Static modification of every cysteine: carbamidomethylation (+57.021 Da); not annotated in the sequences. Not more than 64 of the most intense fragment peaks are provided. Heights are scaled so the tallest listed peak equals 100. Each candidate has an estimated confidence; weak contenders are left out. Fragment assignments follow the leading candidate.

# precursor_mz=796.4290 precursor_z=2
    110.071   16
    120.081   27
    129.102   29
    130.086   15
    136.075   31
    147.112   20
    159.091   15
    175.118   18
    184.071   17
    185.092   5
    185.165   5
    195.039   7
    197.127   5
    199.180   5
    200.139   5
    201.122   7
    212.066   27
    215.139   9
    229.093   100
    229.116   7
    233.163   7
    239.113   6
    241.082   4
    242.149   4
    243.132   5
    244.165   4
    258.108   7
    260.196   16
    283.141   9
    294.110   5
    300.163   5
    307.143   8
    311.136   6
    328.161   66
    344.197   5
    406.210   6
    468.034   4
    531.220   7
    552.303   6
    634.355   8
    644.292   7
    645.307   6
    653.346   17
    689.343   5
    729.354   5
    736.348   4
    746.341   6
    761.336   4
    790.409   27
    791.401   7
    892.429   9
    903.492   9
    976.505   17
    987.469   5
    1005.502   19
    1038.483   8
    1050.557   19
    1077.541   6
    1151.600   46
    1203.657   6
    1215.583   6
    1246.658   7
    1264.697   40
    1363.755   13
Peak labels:
110.071 immonium H
120.081 immonium F
129.102 y1-H2O
130.086 y1-NH3
136.075 immonium Y
147.112 y1
197.127 internal LT-H2O
212.066 b2-NH3
215.139 internal LT
229.093 b2
239.113 internal HT
243.132 internal EI
260.196 y2
300.163 a3
311.136 b3-NH3
328.161 b3
531.220 internal HTYE
552.303 y4
653.346 y5
790.409 y6
903.492 y7
1050.557 y8
1151.600 y9
1264.697 y10
1363.755 y11
Peptide matches:
1. NNVLTFIHTYEIK [almost certain]
Calculated monoisotopic mass: 1590.8406 Da; Precursor mass error: +1.8 ppm; Intensity explained: 66%; Protein: Integrin alpha second immunoglobulin-like domain-containing protein (MEDL_62711, A0A8S3UYC4); Measured neutral mass: 1590.843 Da; Order not shown by the fragments: Y10-E11

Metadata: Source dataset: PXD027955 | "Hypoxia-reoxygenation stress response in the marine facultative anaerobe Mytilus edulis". The sample under study is from Mytilus edulis. Sample conditions: material: digestive gland mitochondria; extract: phosphoprotein enrichment; treatment: normoxic control. Proteins were subjected to digestion with trypsin. For these measurements the instrument was Q Exactive.